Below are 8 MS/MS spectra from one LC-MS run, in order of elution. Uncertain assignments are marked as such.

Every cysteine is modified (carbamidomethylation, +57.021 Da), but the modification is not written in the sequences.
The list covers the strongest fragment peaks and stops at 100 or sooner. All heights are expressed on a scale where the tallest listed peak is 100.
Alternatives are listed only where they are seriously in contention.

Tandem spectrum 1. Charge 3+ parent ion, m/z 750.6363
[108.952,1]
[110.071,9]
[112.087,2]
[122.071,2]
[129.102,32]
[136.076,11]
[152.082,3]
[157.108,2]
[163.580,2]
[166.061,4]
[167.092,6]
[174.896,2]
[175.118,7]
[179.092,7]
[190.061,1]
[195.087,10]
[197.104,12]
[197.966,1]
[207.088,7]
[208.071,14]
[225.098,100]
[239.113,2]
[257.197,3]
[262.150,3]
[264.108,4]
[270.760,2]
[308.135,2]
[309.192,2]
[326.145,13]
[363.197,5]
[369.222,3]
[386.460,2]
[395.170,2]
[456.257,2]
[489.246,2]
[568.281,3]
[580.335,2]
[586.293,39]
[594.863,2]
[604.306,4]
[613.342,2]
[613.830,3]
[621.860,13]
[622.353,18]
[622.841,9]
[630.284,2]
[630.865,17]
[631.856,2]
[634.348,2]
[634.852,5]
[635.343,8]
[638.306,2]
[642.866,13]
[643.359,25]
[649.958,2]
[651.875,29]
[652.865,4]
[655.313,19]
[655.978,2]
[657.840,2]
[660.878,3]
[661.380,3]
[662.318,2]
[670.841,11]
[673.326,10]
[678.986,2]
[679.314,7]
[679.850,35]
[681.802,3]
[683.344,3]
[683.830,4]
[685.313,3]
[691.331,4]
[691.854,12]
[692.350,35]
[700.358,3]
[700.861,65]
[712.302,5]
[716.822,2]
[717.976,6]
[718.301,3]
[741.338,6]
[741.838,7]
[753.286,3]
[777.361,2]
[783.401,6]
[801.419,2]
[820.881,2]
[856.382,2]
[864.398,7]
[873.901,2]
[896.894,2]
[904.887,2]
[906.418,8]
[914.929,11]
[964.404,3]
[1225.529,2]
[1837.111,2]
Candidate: SHTS(ph)SNYDSYKKS(ph)PGSTSR picked at isotope +1 (prob. 0.20); or SHTSSNYDSY(ph)KKSPGS(ph)TSR picked at isotope +1 (prob. 0.15); or SHTS(ph)SNYDSYKKSPGS(ph)TSR picked at isotope +1 (prob. 0.15); or SHTSSNYDSY(ph)KKS(ph)PGSTSR picked at isotope +1 (prob. 0.15)
The site of the modification is ambiguous.
Observed mass: 2248.887 Da (M+1 peak)
Peak assignments for the first candidate: imm. H 110.07, imm. R-17 112.09, imm. Y 136.08, y1-18 157.11, y1 175.12, a2 197.10, b2-18 207.09, b2 225.10, y2 262.15, b3-18 308.14, b3 326.15, y3 363.20, b4-98 395.17, y5-18 489.25, y6-18 586.29, y6 604.31, y7-98 673.33, y7-18 753.29, y8-98 801.42

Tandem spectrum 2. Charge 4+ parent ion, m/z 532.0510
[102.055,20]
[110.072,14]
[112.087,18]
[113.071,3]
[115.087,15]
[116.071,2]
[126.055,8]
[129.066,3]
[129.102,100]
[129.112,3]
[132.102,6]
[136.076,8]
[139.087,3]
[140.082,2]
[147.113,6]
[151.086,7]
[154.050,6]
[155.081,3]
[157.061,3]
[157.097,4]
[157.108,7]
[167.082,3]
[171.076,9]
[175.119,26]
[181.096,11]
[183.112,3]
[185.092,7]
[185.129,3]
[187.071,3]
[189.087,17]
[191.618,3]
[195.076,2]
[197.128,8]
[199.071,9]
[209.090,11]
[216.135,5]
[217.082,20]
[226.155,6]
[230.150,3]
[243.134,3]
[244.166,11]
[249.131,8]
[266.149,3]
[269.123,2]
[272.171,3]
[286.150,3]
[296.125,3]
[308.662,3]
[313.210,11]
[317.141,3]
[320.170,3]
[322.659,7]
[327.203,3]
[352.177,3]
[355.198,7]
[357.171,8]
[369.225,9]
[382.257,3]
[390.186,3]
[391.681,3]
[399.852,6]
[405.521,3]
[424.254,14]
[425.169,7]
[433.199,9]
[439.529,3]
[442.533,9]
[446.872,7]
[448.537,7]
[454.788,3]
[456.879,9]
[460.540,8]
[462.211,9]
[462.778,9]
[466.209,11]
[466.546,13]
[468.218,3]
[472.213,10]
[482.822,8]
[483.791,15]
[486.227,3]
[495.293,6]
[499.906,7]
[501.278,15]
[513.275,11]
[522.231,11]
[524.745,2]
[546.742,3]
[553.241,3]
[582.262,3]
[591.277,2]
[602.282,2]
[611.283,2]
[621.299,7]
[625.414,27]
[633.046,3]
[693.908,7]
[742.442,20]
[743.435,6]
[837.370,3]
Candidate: KTPSKPPAQLS(ph)PSVPKRPK picked at isotope +2 (prob. 0.45)
Observed mass: 2124.175 Da (M+2 peak)
Peak assignments: imm. R-17 112.09, y1-18 129.10, imm. R 129.11, y1 147.11, y2-18 226.16, b2 230.15, y2 244.17, y5^2+ 313.21, b3 327.20, y3-18 382.26, y8^2+ 454.79, y5 625.41, y13-98^2+ 693.91, y14-98^2+ 742.44

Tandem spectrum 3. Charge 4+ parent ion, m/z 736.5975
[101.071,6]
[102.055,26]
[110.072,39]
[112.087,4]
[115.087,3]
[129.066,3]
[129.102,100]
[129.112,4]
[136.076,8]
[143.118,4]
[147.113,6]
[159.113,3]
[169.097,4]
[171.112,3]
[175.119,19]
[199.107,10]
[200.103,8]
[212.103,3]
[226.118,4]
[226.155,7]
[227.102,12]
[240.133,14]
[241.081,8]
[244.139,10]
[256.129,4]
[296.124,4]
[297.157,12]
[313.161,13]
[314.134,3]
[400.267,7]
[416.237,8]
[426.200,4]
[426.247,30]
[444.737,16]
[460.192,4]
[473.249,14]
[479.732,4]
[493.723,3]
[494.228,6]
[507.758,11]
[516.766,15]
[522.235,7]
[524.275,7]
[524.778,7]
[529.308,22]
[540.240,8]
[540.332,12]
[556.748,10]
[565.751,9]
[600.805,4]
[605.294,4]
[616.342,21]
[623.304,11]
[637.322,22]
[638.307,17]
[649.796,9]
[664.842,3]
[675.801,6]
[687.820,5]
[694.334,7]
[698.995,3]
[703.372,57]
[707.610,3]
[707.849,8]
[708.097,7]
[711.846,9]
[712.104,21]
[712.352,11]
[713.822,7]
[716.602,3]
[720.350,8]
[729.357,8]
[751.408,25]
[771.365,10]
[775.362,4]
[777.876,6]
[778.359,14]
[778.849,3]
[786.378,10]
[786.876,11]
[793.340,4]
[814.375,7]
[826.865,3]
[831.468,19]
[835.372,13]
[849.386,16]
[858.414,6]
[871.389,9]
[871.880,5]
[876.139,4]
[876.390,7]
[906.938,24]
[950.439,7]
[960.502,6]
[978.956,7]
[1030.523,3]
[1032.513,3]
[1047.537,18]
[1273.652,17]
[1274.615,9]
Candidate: RSS(ph)LPLDHGSPAQENPESEKSSPAVSR picked at isotope +1 (prob. 0.85); or RS(ph)SLPLDHGSPAQENPESEKSSPAVSR picked at isotope +1 (prob. 0.15)
The site of the modification is ambiguous.
Elemental formula: C118H193N38O48P
Backbone bonds with an ion: 17 of 26
Observed mass: 2942.361 Da (M+1 peak)
Stretches of unproven order: R1-S2, S3-D7, P16-E17, P23-S26
Peak assignments for the first candidate: imm. Q 101.07, imm. E 102.06, imm. H 110.07, imm. R-17 112.09, a1 129.11, int(AV-28) 143.12, int(PA) 169.10, int(AV) 171.11, y1 175.12, int(PE-28) 199.11, int(AQ) 200.10, int(NP) 212.10, int(PE) 227.10, b2 244.14, int(SPA) 256.13, int(PES-18) 296.12, int(PAQ) 297.16, b3-98 313.16, int(PES) 314.13, y8^2+ 416.24, int(PAQE) 426.20, b4-98 426.25, b8-98^2+ 444.74, b9-98^2+ 473.25, b8^2+ 493.72, b8^2+ isotope 494.23, b10-98^2+ 516.77, b9^2+ 522.24, y10^2+ 524.28, y10^2+ isotope 524.78, y5 529.31, int(PAQEN) 540.24, b10-18^2+ 556.75, b10^2+ 565.75, b12-98^2+ 600.81, y6 616.34, y12^2+ 637.32, b12^2+ 649.80, b13-98^2+ 664.84, y13^2+ 694.33, y7 703.37, precursor-98^4+ 711.85, b13^2+ 713.82, b14-98^2+ 729.36, b7-98 751.41, b14^2+ 778.36, b15-98^2+ 786.38, b15-98^2+ isotope 786.88, y15-17^2+ 814.38, b15-17^2+ 826.87, y8 831.47, b15^2+ 835.37, b7 849.39, y16^2+ 858.41, y17^2+ 906.94, y18^2+ 950.44, y9 960.50, y19^2+ 978.96, y10-17 1030.52, b10-98 1032.51, y10 1047.54, y12 1273.65

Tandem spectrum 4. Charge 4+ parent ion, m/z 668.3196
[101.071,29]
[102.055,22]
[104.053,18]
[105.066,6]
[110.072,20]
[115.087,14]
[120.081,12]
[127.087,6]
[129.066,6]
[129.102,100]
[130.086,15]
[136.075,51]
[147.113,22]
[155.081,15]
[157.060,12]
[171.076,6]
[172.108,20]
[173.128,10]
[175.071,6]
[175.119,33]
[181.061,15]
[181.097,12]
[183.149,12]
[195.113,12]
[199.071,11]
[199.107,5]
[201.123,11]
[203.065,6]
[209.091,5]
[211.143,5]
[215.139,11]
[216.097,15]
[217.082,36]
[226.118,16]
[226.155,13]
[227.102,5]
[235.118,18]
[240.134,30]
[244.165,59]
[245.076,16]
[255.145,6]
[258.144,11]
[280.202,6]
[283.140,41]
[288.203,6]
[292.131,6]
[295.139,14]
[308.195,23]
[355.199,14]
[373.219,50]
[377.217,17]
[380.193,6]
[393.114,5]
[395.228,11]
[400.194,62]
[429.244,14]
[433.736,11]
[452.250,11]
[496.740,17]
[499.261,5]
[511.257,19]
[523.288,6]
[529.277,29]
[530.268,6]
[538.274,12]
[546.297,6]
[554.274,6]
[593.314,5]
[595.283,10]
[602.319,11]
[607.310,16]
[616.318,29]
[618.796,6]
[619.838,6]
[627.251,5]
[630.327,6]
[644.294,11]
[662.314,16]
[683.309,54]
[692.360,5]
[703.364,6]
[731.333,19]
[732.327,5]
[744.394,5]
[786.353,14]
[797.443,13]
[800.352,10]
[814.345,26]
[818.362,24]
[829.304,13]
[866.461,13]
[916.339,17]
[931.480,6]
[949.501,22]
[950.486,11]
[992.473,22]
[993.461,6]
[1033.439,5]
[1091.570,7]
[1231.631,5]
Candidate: EKTGKEYIPGQPPLSQSSDSS(ph)PTR picked at isotope +1 (prob. 0.60); or EKTGKEYIPGQPPLSQSSDS(ph)SPTR picked at isotope +1 (prob. 0.30)
The site of the modification is ambiguous.
Observed mass: 2669.249 Da (M+1 peak)
Peak assignments for the first candidate: imm. Q 101.07, a1 102.06, imm. Y 136.08, y1 175.12, b2-18 240.13, b2 258.14, int(PGQ) 283.14, int(PPL) 308.20, y3 373.22, int(PGQP) 380.19, int(PPLS) 395.23, int(PPLSQ) 523.29, y5-98 529.28, b11-18^2+ 607.31, b11^2+ 616.32, y5 627.25, y6-98 644.29, y7-98 731.33, y8-98 818.36, y7 829.30, y8 916.34, b8-18 931.48, b8 949.50, y10-98 1033.44, b11 1231.63

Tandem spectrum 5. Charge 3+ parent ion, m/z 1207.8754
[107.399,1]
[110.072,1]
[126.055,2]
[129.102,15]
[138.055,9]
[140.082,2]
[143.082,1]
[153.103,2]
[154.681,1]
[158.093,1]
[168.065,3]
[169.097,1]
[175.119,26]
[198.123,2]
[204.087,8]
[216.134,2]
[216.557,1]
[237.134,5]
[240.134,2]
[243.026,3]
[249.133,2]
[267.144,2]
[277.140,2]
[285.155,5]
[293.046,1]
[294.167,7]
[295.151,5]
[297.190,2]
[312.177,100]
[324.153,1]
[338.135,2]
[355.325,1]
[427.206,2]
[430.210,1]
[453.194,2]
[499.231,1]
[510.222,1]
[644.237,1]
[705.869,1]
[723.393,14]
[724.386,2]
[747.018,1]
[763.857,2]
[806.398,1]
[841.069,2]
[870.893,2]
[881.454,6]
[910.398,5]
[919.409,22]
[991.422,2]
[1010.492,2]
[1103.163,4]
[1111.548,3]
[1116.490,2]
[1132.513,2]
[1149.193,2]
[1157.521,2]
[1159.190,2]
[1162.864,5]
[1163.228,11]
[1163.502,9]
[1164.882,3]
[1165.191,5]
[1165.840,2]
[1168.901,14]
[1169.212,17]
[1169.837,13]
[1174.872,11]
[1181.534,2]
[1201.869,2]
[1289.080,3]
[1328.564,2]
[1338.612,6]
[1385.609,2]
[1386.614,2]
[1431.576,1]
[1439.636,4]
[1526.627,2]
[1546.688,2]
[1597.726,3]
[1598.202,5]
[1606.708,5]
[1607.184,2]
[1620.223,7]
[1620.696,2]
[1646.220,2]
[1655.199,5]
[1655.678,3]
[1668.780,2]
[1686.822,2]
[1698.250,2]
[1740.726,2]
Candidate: KSS(ph)FN(deam)VSDVARPEAAGSPPEEGGCTEGTPAKDHR (prob. 0.45); or KSS(ph)FNVSDVARPEAAGSPPEEGGCTEGTPAKDHR picked at isotope +1 (prob. 0.40)
A deamidated peptide is hard to tell from a heavier isotope of the unmodified one.
Observed mass: 3620.604 Da
Peak assignments for the first candidate: imm. H 110.07, b3-98^2+ 143.08, y1-17 158.09, int(PA) 169.10, y1 175.12, b2-18 198.12, b2 216.13, b3-98 285.16, y2-18 294.17, y2-17 295.15, int(PAK) 297.19, y2 312.18, int(PPE) 324.15, y3 427.21, int(PPEE) 453.19, y6 723.39, y16^2+ 870.89, y8 881.45, y17-18^2+ 910.40, y17^2+ 919.41, y19^2+ 991.42, y9 1010.49, y10 1111.55, precursor-18^3+ 1201.87, y25^2+ 1289.08, y26^2+ 1338.61, y13 1385.61, y13 isotope 1386.61, y28^2+ 1439.64, y30^2+ 1546.69, b31^2+ 1598.20, b32-98^2+ 1606.71, y31^2+ 1620.22, b32^2+ 1655.68, b17-98 1686.82, y33-98^2+ 1698.25, y16 1740.73

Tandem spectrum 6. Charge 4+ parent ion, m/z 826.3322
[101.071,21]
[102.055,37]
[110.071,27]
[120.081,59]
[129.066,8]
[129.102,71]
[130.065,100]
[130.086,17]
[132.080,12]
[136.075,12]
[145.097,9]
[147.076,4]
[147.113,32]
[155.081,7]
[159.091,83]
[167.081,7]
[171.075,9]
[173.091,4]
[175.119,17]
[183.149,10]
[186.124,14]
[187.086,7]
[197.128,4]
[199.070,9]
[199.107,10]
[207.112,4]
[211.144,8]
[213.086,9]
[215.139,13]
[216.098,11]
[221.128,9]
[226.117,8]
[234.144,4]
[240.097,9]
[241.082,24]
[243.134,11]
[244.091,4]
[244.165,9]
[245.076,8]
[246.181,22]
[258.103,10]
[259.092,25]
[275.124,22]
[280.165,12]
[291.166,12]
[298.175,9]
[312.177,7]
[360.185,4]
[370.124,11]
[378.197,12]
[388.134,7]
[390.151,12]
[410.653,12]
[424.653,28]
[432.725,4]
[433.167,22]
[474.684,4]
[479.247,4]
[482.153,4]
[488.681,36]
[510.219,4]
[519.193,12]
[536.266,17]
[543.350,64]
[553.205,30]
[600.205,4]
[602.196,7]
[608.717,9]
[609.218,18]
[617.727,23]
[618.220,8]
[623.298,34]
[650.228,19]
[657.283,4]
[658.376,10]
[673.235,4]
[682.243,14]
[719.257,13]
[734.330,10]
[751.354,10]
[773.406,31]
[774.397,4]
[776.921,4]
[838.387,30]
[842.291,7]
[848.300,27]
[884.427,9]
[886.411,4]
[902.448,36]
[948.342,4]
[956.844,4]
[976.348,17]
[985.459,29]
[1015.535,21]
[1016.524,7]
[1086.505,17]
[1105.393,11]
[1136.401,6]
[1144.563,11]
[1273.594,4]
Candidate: S(ph)SGKGNSSDHEGCWNEESWTFSQSGTSGSK picked at isotope +2 (prob. 0.45); or SSGKGNS(ph)SDHEGCWNEESWTFSQSGTSGSK picked at isotope +2 (prob. 0.20); or SSGKGNSS(ph)DHEGCWNEESWTFSQSGTSGSK picked at isotope +2 (prob. 0.10); or SS(ph)GKGNSSDHEGCWNEESWTFSQSGTSGSK picked at isotope +2 (prob. 0.10)
The site of the modification is ambiguous.
Observed mass: 3301.300 Da (M+2 peak)
Peak assignments for the first candidate: imm. Q 101.07, imm. E 102.06, imm. H 110.07, imm. F 120.08, y1-18 129.10, y1-17 130.09, y1 147.11, imm. W 159.09, y2 234.14, y3 291.17, y4-18 360.19, y4 378.20, y5 479.25, b10^2+ 519.19, y6 536.27, y7 623.30, y8-17 734.33, y8 751.35, y9 838.39, b15^2+ 842.29, y10 985.46, y11 1086.51

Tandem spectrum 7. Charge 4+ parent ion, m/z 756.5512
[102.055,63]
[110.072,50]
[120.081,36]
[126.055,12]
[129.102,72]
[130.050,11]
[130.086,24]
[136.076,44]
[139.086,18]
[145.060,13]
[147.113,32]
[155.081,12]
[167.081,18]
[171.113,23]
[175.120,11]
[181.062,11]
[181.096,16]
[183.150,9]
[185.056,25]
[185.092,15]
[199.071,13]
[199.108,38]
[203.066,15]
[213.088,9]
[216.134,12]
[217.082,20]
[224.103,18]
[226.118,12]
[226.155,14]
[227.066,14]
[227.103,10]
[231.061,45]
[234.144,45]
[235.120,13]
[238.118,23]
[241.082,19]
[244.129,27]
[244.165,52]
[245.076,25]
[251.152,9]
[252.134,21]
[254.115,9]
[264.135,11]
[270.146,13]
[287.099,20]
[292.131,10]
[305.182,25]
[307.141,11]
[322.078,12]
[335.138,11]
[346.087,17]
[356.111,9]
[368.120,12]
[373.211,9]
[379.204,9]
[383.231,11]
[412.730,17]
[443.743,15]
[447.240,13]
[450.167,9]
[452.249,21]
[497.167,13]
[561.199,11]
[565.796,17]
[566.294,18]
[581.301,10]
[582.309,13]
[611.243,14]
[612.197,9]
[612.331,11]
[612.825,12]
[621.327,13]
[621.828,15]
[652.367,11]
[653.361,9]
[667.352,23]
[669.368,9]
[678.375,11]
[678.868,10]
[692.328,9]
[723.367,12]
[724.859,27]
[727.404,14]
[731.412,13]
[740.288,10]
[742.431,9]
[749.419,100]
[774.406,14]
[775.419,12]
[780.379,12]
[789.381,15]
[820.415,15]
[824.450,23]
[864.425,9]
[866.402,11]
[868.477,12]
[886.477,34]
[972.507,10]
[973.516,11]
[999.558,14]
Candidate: SGVSS(ph)DNEDDDDEEDGNYLHPSLFASK picked at isotope +1 (prob. 0.55); or SGVS(ph)SDNEDDDDEEDGNYLHPSLFASK picked at isotope +1 (prob. 0.45)
The site of the modification is ambiguous.
Observed mass: 3022.176 Da (M+1 peak)
Peak assignments for the first candidate: imm. E 102.06, imm. H 110.07, imm. F 120.08, y1-18 129.10, y1-17 130.09, imm. Y 136.08, b2 145.06, y1 147.11, a3 216.13, b3-18 226.12, y2 234.14, b3 244.13, int(DGN) 287.10, y3 305.18, int(DDD) 346.09, y8^2+ 443.74, y4 452.25, y6 652.37, y12^2+ 667.35, y13^2+ 724.86, y7-18 731.41, y7 749.42, y14-18^2+ 780.38, y14^2+ 789.38, y8 886.48, y9 999.56

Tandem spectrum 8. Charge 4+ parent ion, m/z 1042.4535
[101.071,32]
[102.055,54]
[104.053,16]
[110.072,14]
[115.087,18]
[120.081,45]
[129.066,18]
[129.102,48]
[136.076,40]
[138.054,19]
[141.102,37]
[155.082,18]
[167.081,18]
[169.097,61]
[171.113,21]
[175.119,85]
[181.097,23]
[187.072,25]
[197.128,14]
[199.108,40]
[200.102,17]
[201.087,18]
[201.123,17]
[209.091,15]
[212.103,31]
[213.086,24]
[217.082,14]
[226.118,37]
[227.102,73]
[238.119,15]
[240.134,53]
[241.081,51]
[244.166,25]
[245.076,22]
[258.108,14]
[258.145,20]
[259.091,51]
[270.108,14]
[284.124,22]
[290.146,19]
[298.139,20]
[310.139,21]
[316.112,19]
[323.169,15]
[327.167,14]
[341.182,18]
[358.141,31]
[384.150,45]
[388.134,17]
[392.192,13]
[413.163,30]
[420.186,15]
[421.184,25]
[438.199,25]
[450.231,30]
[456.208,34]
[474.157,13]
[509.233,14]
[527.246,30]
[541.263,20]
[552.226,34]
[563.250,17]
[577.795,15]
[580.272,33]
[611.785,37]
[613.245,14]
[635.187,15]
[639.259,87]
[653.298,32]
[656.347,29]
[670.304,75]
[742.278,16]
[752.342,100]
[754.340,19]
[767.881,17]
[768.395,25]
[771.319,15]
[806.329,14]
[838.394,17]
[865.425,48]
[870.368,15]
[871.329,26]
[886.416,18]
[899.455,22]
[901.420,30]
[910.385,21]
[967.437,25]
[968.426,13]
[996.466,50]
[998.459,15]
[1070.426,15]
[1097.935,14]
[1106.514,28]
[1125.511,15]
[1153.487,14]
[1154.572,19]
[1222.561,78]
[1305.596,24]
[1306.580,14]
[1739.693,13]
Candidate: KEPDAEPAEGEEEEAQPAATDAPNGDLT(ph)PEMILSMMDR picked at isotope +2 (prob. 0.90); or KEPDAEPAEGEEEEAQPAATDAPN(deam)GDLT(ph)PEMILSMMDR picked at isotope +1 (prob. 0.05)
A deamidated peptide is hard to tell from a heavier isotope of the unmodified one.
Elemental formula: C168H267N44O71PS3
Backbone bonds with an ion: 17 of 37
Observed mass: 4165.785 Da (M+2 peak)
Stretches of unproven order: K1-E2, P3-A5, P7-A8, G10-A15, P17-T28
Peak assignments for the first candidate: imm. Q 101.07, imm. E 102.06, imm. M 104.05, b3-18^2+ 169.10, y1 175.12, int(DA) 187.07, int(AQ) 200.10, int(AE) 201.09, int(LS) 201.12, int(PN) 212.10, int(PD) 213.09, int(TD) 217.08, int(QP) 226.12, b4-17^2+ 227.10, b2-18 240.13, int(EE-18) 241.08, int(AEG) 258.11, b2 258.15, int(EE) 259.09, int(PDA) 284.12, y2 290.15, int(AEP) 298.14, int(DAE) 316.11, int(PAAT) 341.18, int(PEM) 358.14, int(PNGD) 384.15, int(EEE) 388.13, y3 421.18, int(PAATD) 456.21, int(PAATDA) 527.25, b5 541.26, y4 552.23, y10^2+ 611.79, int(PAEGEE) 613.25, y5 639.26, y11-98^2+ 653.30, b6 670.30, y6 752.34, b15^2+ 806.33, b8 838.39, y7 865.43, b16^2+ 870.37, y16-98^2+ 901.42, b17-17^2+ 910.39, b9 967.44, y8 996.47, y9 1125.51, y10 1222.56, y11-98 1305.60

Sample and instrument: Sample: Homo sapiens. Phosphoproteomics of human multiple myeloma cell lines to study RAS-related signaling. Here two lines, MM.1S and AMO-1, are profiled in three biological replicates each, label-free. Sample details: health: multiple myeloma; strain: AMO-1; extract: phosphopeptide enrichment (Fe3+-IMAC). Digest: trypsin. Acquisition: HCD on Q Exactive Plus.